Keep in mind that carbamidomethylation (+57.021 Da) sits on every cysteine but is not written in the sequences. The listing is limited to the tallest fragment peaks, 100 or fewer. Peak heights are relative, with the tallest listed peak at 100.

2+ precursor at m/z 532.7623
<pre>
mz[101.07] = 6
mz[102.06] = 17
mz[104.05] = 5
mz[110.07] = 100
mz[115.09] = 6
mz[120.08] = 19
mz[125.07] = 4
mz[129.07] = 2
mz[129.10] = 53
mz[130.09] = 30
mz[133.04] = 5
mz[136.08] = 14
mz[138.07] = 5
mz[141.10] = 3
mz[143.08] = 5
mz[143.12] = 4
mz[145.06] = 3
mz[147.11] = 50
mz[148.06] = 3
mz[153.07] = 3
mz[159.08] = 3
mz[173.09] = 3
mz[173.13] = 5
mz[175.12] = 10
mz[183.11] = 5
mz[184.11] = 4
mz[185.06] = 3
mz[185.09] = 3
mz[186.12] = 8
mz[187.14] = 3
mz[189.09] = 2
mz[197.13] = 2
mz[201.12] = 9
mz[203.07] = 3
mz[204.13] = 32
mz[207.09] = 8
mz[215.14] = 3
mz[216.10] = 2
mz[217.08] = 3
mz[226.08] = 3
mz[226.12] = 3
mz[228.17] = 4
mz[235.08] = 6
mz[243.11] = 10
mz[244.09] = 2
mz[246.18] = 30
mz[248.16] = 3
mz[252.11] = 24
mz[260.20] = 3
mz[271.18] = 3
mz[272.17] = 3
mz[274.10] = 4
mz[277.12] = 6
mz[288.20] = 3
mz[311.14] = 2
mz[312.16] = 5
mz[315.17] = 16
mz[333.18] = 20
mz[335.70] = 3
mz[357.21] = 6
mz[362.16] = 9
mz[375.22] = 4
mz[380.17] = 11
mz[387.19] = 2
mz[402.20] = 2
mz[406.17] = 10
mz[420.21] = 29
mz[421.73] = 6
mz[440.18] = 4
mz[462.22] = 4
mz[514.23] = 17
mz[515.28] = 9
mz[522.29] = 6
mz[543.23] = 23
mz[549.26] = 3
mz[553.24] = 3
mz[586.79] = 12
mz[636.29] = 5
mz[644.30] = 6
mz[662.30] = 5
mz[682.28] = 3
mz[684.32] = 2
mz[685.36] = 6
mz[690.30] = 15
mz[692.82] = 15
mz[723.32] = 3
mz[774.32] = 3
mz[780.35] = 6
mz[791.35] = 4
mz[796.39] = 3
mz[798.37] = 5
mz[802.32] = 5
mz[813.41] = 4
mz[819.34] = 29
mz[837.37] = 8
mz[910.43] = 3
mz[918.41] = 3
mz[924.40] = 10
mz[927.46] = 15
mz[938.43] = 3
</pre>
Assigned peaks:
immonium Q	101.07
immonium E	102.06
immonium H	110.07
immonium F	120.08
y1-H2O	129.10
y1-NH3	130.09
immonium Y	136.08
y1	147.11
y2-H2O	228.17
b2-NH3	235.08
internal NQ	243.11
y2	246.18
b2	252.11
internal FE	277.12
internal YF	311.14
y3-H2O	357.21
b3-H2O	362.16
y3	375.22
b3	380.17
internal NQY	406.17
internal YFE	440.18
y4	522.29
b4	543.23
internal NQYF	553.24
a5	662.30
y5	685.36
b5	690.30
a6	791.35
y6-NH3	796.39
b6-NH3	802.32
y6	813.41
b6	819.34
y7-NH3	910.43
b7	918.41
y7	927.46
Peptide matches:
  HNQYFEVK, confident, 99%
Bond coverage: 7 of 7 | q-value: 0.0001 | Neutral mass: 1063.510 Da | Cleavage: one end was not made by the enzyme

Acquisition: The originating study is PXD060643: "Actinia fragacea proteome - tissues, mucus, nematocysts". The sample analysed here came from Actinia fragacea. Sample conditions: extract: SDT buffer protein extract, trypsin digest. The protein sample was treated with trypsin for digestion. The instrument was Q Exactive HF, and the fragmentation method was HCD.